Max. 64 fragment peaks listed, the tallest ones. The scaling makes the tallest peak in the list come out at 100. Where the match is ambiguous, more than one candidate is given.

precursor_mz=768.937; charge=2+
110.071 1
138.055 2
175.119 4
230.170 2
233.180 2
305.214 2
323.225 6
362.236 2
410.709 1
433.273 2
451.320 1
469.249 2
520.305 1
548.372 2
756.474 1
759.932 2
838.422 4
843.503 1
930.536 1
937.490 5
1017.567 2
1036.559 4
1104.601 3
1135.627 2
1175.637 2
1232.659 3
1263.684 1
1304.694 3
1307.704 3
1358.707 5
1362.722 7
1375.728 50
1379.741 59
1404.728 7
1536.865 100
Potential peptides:
- (tmtpro)-GASSSSGVVVQVR, 90%
Chemical formula: C58[13C]7H114N18[15N]2O22
Intensity explained: 47%
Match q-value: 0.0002
Protein: Stum, mechanosensory transduction mediator homolog (Stum, A0ABK0L5Y2)
Taxon: Rattus norvegicus
Neutral mass: 1535.859 Da
Order not shown by the fragments: none
What each peak is: [(1536.865, "precursor"), (937.490, "b_8"), (175.119, "y_1"), (1036.559, "b_9"), (838.422, "b_7"), (1104.601, "y_11"), (1135.627, "b_10"), (1175.637, "y_12"), (759.932, "precursor-H2O++"), (1017.567, "y_10"), (362.236, "b_1"), (433.273, "b_2"), (305.214, "intact tag"), (930.536, "y_9"), (843.503, "y_8"), (1263.684, "b_11"), (756.474, "y_7"), (520.305, "b_3")]

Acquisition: Origin (species): Rattus norvegicus. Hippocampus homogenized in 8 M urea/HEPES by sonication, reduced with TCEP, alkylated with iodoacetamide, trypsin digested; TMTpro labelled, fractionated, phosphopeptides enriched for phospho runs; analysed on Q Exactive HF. The sample: material: hippocampus; time: aged (70 weeks old at start); tmt mix: ethanol gavage and water gavage rats; fraction: 1. Digestion protease: trypsin. Data acquired on Q Exactive HF.